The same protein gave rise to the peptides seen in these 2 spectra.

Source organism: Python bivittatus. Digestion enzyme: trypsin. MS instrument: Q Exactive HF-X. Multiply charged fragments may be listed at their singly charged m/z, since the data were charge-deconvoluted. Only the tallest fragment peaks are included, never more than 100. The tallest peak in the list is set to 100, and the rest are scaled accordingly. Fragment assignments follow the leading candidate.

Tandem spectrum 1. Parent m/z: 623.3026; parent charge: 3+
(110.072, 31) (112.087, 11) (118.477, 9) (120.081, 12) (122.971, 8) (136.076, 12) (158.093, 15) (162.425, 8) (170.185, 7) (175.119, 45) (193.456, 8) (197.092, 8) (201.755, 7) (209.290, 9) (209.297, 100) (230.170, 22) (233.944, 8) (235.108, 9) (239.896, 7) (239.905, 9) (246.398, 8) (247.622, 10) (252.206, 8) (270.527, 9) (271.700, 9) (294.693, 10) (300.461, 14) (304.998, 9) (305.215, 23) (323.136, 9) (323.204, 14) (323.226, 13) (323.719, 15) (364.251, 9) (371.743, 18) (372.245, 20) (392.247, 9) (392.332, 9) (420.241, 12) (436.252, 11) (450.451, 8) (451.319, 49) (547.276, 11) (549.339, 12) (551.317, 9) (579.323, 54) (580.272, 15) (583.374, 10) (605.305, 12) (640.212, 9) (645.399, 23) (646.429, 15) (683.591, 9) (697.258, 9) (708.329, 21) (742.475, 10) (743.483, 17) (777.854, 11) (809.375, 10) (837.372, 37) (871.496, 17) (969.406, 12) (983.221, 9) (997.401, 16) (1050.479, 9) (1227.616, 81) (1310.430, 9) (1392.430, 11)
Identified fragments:
451.319	y1
837.372	b4
110.072	H immonium
645.399	y3
305.215	cleaved tag
708.329	b3
871.496	y5
997.401	b5
580.272	b2
323.204	y3++
969.406	a5
420.241	b1
436.252	y5++
809.375	a4
294.693	y2++
392.247	a1
Peptide matches:
* [+304.2071]-DC[+57.0215]QEC[+57.0215]PEGHK[+304.2071]	0.99

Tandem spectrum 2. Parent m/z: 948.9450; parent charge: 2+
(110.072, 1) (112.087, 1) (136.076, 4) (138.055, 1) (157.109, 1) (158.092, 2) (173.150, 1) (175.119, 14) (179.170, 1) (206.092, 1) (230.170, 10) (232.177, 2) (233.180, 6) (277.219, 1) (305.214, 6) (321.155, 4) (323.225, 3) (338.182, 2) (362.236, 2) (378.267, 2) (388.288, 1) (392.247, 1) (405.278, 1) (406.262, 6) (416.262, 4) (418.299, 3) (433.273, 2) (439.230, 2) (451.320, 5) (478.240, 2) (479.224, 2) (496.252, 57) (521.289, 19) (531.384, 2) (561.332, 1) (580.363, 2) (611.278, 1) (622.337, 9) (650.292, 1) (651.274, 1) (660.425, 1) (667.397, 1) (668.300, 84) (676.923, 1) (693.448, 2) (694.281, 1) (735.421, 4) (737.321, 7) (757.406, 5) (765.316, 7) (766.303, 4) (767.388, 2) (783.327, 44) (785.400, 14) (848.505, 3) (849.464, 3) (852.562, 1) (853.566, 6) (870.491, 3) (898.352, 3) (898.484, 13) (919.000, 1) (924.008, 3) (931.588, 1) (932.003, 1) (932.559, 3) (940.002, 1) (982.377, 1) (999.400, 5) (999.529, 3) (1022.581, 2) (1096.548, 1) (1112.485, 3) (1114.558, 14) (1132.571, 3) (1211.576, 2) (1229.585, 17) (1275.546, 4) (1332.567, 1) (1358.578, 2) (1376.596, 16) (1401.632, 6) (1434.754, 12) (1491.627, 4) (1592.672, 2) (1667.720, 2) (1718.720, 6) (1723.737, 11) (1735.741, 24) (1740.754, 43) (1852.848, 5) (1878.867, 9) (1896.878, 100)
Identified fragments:
1896.878	p
668.300	y6
496.252	y4
783.327	y7
521.289	b2
1229.585	b8
1376.596	y12
1114.558	b7
175.119	y1
785.400	b4
898.484	b5
622.337	b3
765.316	y7-H2O
305.214	cleaved tag
1401.632	b10
406.262	b1
999.400	y9
757.406	a4
1275.546	y11
1491.627	y13
766.303	y7-NH3
321.155	y2-NH3
136.076	Y immonium
1112.485	y10
999.529	b6
870.491	a5
898.352	y8
158.092	y1-NH3
767.388	b4-H2O
478.240	y4-H2O
1358.578	y12-H2O
479.224	y4-NH3
338.182	y2
378.267	a1
439.230	y3
1211.576	b8-H2O
650.292	y6-H2O
982.377	y9-NH3
651.274	y6-NH3
112.087	R-NH3 immonium
157.109	y1-H2O
611.278	y5
1096.548	b7-H2O
Peptide matches:
* [+304.2071]-TDTYITDN[+0.9840]GDGTYR	0.99

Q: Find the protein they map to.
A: Filamin-C (FLNC, A0A9F5IMK9).